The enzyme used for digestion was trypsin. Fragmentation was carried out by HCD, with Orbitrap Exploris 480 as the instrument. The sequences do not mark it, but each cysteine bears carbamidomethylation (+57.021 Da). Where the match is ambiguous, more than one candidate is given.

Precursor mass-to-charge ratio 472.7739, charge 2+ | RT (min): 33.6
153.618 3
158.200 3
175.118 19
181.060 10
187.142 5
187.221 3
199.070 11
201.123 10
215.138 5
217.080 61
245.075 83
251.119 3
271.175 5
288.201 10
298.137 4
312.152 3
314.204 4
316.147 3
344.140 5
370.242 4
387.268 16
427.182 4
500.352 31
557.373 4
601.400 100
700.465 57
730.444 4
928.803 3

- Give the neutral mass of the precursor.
  By the relation M = (m/z − 1.00728) × 2, M is 943.533 Da.

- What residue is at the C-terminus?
  R, arginine.

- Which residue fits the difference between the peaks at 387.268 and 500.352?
  The peaks are 113.084 apart, matching leucine or isoleucine (L/I) with residue mass 113.084.

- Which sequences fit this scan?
  DEVTLVLR
Confidence in the match: 0.99

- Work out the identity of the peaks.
  175.118: y1
288.201: y2
387.268: y3
500.352: y4
601.400: y5
700.465: y6
245.075: b2
344.140: b3
271.175: y2-17
370.242: y3-17
427.182: b4-18
217.080: a2
316.147: a3
187.142: internal-TL-28
201.123: internal-VT
215.138: internal-TL
314.204: internal-VTL

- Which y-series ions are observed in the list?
  y1, y2, y3, y4, y5 and y6.

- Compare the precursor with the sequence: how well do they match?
  Referenced to the computed m/z of 472.7742, the error is -0.6 ppm.

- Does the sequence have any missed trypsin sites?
  Missed sites: 0.

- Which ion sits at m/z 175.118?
  Peak at m/z 175.118, assigned y1: the last residue (R), charge 1+.